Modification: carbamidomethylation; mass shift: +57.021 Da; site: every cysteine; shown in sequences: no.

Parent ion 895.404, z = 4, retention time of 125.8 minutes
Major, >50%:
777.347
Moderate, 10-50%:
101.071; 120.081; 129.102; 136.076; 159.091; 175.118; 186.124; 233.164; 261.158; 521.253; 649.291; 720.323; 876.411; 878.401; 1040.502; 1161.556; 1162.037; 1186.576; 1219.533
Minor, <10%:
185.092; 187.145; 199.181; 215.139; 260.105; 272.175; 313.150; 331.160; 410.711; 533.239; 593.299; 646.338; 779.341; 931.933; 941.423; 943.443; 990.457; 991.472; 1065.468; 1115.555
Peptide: TTQMAIDTGKPLWSSEDYSTFNDNVGAGCWAR (confidence 0.90)
Elemental formula: C154H228N42O53S2
Share of listed intensity explained: 61%
Bond coverage: 9 of 31
Source protein: galactosylceramidase (DPMN_066583, A0A9D3YXM8)
Residues whose order the peaks leave open: T1-Q3, M4-A5, I6-F21, N22-D23, G28-A31
Peaks accounted for: 101.071: imm Q; 120.081: imm F; 136.076: imm Y; 159.091: imm W; 175.118: y1; 185.092: b2-H2O; 186.124: int. GK; 260.105: int. QM; 313.150: b3-H2O; 331.160: b3; 533.239: b5; 649.291: y5; 720.323: y6; 777.347: y7; 876.411: y8; 990.457: y9; 1219.533: y11

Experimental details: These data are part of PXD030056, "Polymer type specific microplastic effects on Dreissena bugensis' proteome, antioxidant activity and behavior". Origin (species): Dreissena rostriformis bugensis. Sample conditions: material: digestive gland. Cleavage enzyme: trypsin. The measurements were made on Q Exactive HF-X.